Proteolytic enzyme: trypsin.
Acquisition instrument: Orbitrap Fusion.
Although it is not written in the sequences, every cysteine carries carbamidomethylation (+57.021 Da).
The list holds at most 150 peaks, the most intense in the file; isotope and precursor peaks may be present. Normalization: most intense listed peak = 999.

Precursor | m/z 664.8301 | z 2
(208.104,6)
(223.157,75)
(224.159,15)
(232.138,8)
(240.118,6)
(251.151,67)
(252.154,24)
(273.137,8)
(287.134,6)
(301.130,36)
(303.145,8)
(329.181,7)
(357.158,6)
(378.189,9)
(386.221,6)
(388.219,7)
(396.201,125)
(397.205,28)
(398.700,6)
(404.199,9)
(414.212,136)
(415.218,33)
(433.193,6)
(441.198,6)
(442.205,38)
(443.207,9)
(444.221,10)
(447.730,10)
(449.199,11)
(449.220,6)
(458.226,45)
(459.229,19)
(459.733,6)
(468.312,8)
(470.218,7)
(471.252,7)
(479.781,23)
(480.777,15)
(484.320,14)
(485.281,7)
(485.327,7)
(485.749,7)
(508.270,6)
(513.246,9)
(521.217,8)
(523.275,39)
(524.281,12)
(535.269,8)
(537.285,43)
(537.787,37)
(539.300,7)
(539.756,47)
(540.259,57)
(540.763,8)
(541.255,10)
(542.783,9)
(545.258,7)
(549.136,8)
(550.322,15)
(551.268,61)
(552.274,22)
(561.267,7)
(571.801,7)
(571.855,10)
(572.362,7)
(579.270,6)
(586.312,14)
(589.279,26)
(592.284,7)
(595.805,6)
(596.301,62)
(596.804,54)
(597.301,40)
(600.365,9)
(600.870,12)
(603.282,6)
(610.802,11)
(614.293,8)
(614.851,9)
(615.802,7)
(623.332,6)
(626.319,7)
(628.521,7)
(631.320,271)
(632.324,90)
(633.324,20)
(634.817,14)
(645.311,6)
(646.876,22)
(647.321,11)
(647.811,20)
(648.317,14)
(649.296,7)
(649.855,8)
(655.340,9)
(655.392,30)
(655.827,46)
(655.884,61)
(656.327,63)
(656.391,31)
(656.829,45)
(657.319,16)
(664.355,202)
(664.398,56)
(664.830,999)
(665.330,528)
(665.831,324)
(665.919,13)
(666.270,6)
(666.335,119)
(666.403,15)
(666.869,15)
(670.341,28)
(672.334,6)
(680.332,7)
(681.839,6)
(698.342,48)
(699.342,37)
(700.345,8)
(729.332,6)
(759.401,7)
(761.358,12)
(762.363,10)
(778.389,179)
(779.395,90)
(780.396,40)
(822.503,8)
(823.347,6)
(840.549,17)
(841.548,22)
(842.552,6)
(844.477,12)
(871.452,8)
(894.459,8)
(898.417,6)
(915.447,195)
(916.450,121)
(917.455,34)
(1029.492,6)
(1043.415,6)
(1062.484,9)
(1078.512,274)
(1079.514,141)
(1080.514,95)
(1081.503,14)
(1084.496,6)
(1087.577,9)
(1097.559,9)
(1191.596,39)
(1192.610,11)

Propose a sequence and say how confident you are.
* HLYHFPVMER | very strong, 99%

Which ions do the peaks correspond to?
223.157 = a2 | 224.159 = a2 iso1 | 251.151 = b2 | 252.154 = b2 iso1 | 287.134 = y2-NH3 | 301.130 = internal YH | 386.221 = a3 | 396.201 = b3-H2O | 397.205 = b3-H2O iso1 | 414.212 = b3 | 415.218 = b3 iso1 | 447.730 = b7 2+ | 449.220 = y7-H2O 2+ | 458.226 = y7 2+ | 513.246 = b8 2+ | 523.275 = a4 | 524.281 = a4 iso1 | 539.756 = y8 2+ | 540.259 = y8 2+ iso1 | 540.763 = y8 2+ iso2 | 551.268 = b4 | 552.274 = b4 iso1 | 596.301 = y9 2+ | 596.804 = y9 2+ iso1 | 597.301 = y9 2+ iso2 | 614.293 = y5-NH3 | 631.320 = y5 | 632.324 = y5 iso1 | 633.324 = y5 iso2 | 655.827 = precursor-H2O 2+ | 656.327 = precursor-NH3 2+ | 656.829 = precursor-NH3 2+ iso1 | 664.830 = precursor 2+ | 665.330 = precursor 2+ iso1 | 665.831 = precursor 2+ iso2 | 666.335 = precursor 2+ iso3 | 670.341 = a5 | 680.332 = b5-H2O | 698.342 = b5 | 699.342 = b5 iso1 | 700.345 = b5 iso2 | 761.358 = y6-NH3 | 762.363 = y6-NH3 iso1 | 778.389 = y6 | 779.395 = y6 iso1 | 780.396 = y6 iso2 | 894.459 = b7 | 898.417 = y7-NH3 | 915.447 = y7 | 916.450 = y7 iso1 | 917.455 = y7 iso2 | 1078.512 = y8 | 1079.514 = y8 iso1 | 1080.514 = y8 iso2 | 1191.596 = y9

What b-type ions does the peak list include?
b2, b3, b4, b5, b7 and b8.